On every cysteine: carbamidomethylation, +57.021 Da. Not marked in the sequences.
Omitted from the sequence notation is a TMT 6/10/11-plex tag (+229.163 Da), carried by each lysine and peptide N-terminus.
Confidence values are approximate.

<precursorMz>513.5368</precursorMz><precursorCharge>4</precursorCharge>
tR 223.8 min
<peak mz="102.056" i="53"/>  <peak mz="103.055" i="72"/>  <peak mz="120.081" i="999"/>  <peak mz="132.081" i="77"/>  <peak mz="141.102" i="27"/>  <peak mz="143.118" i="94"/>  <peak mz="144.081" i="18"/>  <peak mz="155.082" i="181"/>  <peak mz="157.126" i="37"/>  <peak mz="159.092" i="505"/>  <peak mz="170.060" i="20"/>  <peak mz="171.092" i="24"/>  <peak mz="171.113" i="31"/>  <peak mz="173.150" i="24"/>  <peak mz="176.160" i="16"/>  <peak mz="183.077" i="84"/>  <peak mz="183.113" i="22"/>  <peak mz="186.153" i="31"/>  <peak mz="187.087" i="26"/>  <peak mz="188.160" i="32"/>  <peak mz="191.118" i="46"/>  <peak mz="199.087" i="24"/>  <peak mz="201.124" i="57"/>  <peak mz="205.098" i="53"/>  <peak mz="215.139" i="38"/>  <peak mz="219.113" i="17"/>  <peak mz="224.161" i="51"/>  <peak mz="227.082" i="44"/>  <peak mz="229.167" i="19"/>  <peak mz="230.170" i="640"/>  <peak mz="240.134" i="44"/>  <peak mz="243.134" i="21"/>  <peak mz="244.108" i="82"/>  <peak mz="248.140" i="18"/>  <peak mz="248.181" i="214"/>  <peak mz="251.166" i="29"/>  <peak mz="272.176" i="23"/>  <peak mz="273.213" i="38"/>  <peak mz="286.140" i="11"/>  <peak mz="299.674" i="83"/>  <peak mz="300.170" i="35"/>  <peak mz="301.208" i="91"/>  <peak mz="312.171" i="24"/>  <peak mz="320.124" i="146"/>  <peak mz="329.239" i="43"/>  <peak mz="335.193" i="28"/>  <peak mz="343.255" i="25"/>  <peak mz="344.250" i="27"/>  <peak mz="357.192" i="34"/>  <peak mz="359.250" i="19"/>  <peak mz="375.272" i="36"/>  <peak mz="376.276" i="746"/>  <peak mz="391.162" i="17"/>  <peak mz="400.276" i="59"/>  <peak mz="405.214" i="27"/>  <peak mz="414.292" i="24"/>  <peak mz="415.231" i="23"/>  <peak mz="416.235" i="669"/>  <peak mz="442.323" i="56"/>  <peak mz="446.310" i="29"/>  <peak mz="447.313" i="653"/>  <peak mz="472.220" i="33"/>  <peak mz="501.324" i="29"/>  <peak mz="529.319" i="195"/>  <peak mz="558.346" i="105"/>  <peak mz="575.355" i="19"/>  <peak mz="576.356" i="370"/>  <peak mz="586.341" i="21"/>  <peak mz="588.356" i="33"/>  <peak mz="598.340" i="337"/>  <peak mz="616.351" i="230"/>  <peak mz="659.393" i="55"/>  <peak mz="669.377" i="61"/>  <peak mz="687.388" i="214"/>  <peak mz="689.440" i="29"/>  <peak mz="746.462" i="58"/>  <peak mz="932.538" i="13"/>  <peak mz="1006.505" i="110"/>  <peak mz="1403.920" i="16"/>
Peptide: ADISAFGDIWGIEAK [0.99]
Formula: C89[13C]8H149N19[15N]2O27
Theoretical neutral mass: 2050.1141 Da
Intensity explained: 82%
Cleavages seen: 12 of 14
Residues whose order the peaks leave open: F6-D8
Annotation: imm(E) = 102.056, imm(F) = 120.081, int GI-CO = 143.118, imm(W) = 159.092, int GI = 171.113, int IS-H2O = 183.113, int AF-CO = 191.118, int IS = 201.124, int FG = 205.098, int IE-CO = 215.139, int AF = 219.113, y2²⁺ = 224.161, intact tag = 230.170, int IE = 243.134, int WG = 244.108, int IW-CO = 272.176, a1 = 273.213, int GDI = 286.140, int IW = 300.170, b1 = 301.208, int FGD = 320.124, int IWG = 357.192, y1-NH3 = 359.250, y1 = 376.276, int AFGD = 391.162, b2 = 416.235, y2 = 447.313, int GDIW = 472.220, a3 = 501.324, b3 = 529.319, y3-H2O = 558.346, y3 = 576.356, a4 = 588.356, b4-H2O = 598.340, b4 = 616.351, a5 = 659.393, b5-H2O = 669.377, b5 = 687.388, y4 = 689.440, y5 = 746.462, y6 = 932.538, b8 = 1006.505

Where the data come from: The sample was prepared from Emiliania huxleyi. Digestion of the proteins employed trypsin. The fragmentation method was HCD, and the measurements were made on Q Exactive HF.